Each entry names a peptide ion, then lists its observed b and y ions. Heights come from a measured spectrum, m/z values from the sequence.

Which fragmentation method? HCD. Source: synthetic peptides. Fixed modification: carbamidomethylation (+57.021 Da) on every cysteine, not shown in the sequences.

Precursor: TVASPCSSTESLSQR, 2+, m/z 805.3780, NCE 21
175.119 | 24 <y1>; 201.123 | 206 <b2>; 272.160 | 134 <b3>; 303.178 | 26 <y2>; 359.193 | 279 <b4>; 390.210 | 107 <y3>;
456.245 | 14 <b5>; 503.294 | 27 <y4>; 577.759 | 7 <y10^2>; 590.326 | 73 <y5>; 616.276 | 28 <b6>; 626.285 | 999 <y11^2>;
669.801 | 423 <y12^2>; 703.308 | 18 <b7>; 705.320 | 416 <y13^2>; 719.368 | 37 <y6>; 754.854 | 16 <y14^2>; 790.340 | 15 <b8>;
820.416 | 47 <y7>; 891.388 | 8 <b9>; 907.448 | 61 <y8>; 994.480 | 61 <y9>; 1020.430 | 26 <b10>; 1107.462 | 10 <b11>;
1154.511 | 33 <y10>; 1220.546 | 26 <b12>; 1251.563 | 479 <y11>; 1307.578 | 6 <b13>; 1338.595 | 100 <y12>; 1409.633 | 103 <y13>;
1435.637 | 4 <b14>

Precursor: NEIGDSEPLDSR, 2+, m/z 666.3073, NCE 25
175.119 | 10 <y1>; 244.093 | 689 <b2>; 262.151 | 141 <y2>; 357.177 | 361 <b3>; 377.178 | 30 <y3>; 414.198 | 41 <b4>;
488.223 | 3 <y9^2>; 490.262 | 9 <y4>; 529.225 | 39 <b5>; 544.765 | 167 <y10^2>; 587.315 | 390 <y5>; 609.286 | 16 <y11^2>;
616.257 | 21 <b6>; 716.357 | 89 <y6>; 745.300 | 39 <b7>; 803.389 | 194 <y7>; 918.416 | 144 <y8>; 955.437 | 3 <b9>;
975.438 | 999 <y9>; 1070.464 | 24 <b10>; 1088.522 | 416 <y10>; 1217.564 | 2 <y11>

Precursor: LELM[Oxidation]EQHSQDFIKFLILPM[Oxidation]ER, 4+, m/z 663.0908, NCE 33
175.119 | 94 <y1>; 243.134 | 709 <b2>; 274.628 | 121 <y4^2>; 304.162 | 35 <y2>; 331.171 | 23 <y5^2>; 356.218 | 69 <b3>;
451.197 | 20 <y3>; 548.250 | 999 <y4>; 581.836 | 121 <y9^2>; 614.269 | 103 <b10^2>; 661.334 | 521 <y5>; 663.677 | 57 <b16^3>;
687.803 | 41 <b11^2>; 711.913 | 26 <y11^2>; 765.382 | 115 <y18^3>; 774.418 | 610 <y6>; 782.734 | 49 <b19^3>; 803.076 | 228 <y19^3>;
808.393 | 37 <b13^2>; 833.455 | 28 <y13^2>; 846.091 | 85 <y20^3>; 876.971 | 86 <y14^2>; 881.927 | 67 <b14^2>; 887.502 | 297 <y7>;
938.469 | 76 <b15^2>; 945.501 | 99 <y15^2>; 1034.570 | 318 <y8>; 1074.051 | 32 <y17^2>; 1162.665 | 71 <y9>; 1227.531 | 39 <b10>;
1374.599 | 125 <b11>; 1487.683 | 43 <b12>

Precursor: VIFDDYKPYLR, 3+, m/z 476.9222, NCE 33
175.119 | 136 <y1>; 213.160 | 117 <b2>; 274.663 | 21 <y4^2>; 288.203 | 25 <y2>; 338.711 | 41 <y5^2>; 420.242 | 98 <y6^2>;
451.266 | 34 <y3>; 477.756 | 148 <y7^2>; 535.269 | 230 <y8^2>; 548.319 | 999 <y4>; 608.803 | 484 <y9^2>; 665.346 | 128 <y10^2>;
676.414 | 201 <y5>; 839.477 | 139 <y6>; 954.504 | 91 <y7>; 1069.531 | 100 <y8>; 1216.600 | 17 <y9>

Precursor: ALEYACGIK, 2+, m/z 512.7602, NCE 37
147.113 | 311 <y1>; 185.128 | 999 <b2>; 239.128 | 6 <y4^2>; 260.197 | 124 <y2>; 274.647 | 15 <y5^2>; 314.171 | 100 <b3>;
317.218 | 533 <y3>; 356.178 | 22 <y6^2>; 477.242 | 705 <y8^2>; 477.249 | 705 <y4>; 548.286 | 632 <y5>; 711.349 | 637 <y6>;
840.392 | 696 <y7>; 953.476 | 34 <y8>

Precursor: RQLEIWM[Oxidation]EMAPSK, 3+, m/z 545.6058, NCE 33
147.113 | 216 <y1>; 234.145 | 144 <y2>; 331.198 | 722 <y3>; 398.251 | 131 <b3>; 402.235 | 268 <y4>; 405.180 | 40 <y7^2>;
413.732 | 72 <b6^2>; 487.250 | 100 <b7^2>; 498.220 | 73 <y8^2>; 527.294 | 952 <b4>; 533.275 | 209 <y5>; 551.771 | 31 <b8^2>;
640.378 | 999 <b5>; 662.318 | 369 <y6>; 809.353 | 300 <y7>; 826.457 | 317 <b6>; 973.492 | 25 <b7>; 995.432 | 70 <y8>;
1102.535 | 53 <b8>

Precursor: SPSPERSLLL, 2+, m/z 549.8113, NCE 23
132.102 | 186 <y1>; 185.092 | 310 <b2>; 245.186 | 296 <y2>; 272.124 | 234 <b3>; 369.177 | 13 <b4>; 414.253 | 150 <y7^2>;
427.722 | 226 <b8^2>; 457.769 | 363 <y8^2>; 484.264 | 999 <b9^2>; 498.219 | 17 <b5>; 506.295 | 377 <y9^2>; 601.403 | 32 <y5>;
654.321 | 39 <b6>; 730.446 | 45 <y6>; 741.353 | 28 <b7>; 827.499 | 727 <y7>; 854.437 | 535 <b8>; 914.531 | 529 <y8>;
967.521 | 299 <b9>

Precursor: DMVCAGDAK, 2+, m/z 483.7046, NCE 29
147.113 | 46 <y1>; 218.150 | 221 <y2>; 247.075 | 684 <b2>; 311.137 | 38 <y6^2>; 333.177 | 29 <y3>; 346.143 | 76 <b3>;
360.671 | 134 <y7^2>; 390.198 | 142 <y4>; 426.191 | 4 <y8^2>; 461.235 | 299 <y5>; 621.266 | 999 <y6>; 720.334 | 804 <y7>

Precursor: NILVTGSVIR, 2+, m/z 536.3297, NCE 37
175.119 | 264 <y1>; 228.134 | 560 <b2>; 288.203 | 29 <y2>; 341.218 | 236 <b3>; 474.303 | 24 <y4>; 531.325 | 189 <y5>;
632.373 | 659 <y6>; 731.441 | 708 <y7>; 844.525 | 999 <y8>

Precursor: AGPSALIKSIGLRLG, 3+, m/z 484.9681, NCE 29
129.066 | 200 <b2>; 173.116 | 6 <y3^2>; 189.123 | 6 <y2>; 226.119 | 22 <b3>; 313.151 | 39 <b4>; 314.711 | 23 <y6^2>;
345.224 | 44 <y3>; 358.227 | 20 <y7^2>; 384.188 | 26 <b5>; 422.274 | 199 <y8^2>; 458.309 | 59 <y4>; 478.816 | 141 <y9^2>;
497.272 | 32 <b6>; 515.330 | 730 <y5>; 535.358 | 193 <y10^2>; 570.877 | 504 <y11^2>; 614.393 | 999 <y12^2>; 628.414 | 189 <y6>;
662.919 | 700 <y13^2>; 691.430 | 555 <y14^2>; 715.446 | 528 <y7>; 825.483 | 49 <b9>; 843.541 | 221 <y8>; 956.625 | 90 <y9>;
1069.709 | 21 <y10>; 1227.778 | 9 <y12>

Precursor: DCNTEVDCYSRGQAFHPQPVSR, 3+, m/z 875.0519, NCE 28
175.119 | 258 <y1>; 276.065 | 253 <b2>; 390.108 | 143 <b3>; 410.725 | 143 <y7^2>; 458.272 | 167 <y4>; 491.155 | 112 <b4>;
683.383 | 999 <y6>; 820.442 | 154 <y7>; 895.431 | 411 <y15^2>; 952.945 | 829 <y16^2>; 970.886 | 263 <b16^2>; 1002.479 | 723 <y17^2>;
1067.000 | 361 <y18^2>; 1117.524 | 516 <y19^2>; 1174.545 | 502 <y20^2>

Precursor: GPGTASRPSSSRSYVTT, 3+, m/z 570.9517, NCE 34
120.066 | 98 <y1>; 155.081 | 162 <b2>; 212.103 | 65 <b3>; 221.113 | 57 <y2>; 313.151 | 19 <b4>; 494.241 | 12 <y9^2>;
542.767 | 14 <y10^2>; 571.289 | 58 <b12^2>; 614.805 | 11 <b13^2>; 627.321 | 5 <b7>; 664.334 | 87 <y12^2>; 696.337 | 51 <b14^2>;
699.852 | 273 <y13^2>; 724.374 | 8 <b8>; 726.378 | 12 <y6>; 745.871 | 60 <b15^2>; 750.376 | 194 <y14^2>; 778.887 | 999 <y15^2>;
796.395 | 33 <b16^2>; 813.410 | 10 <y7>; 827.413 | 13 <y16^2>; 900.442 | 9 <y8>; 1084.527 | 83 <y10>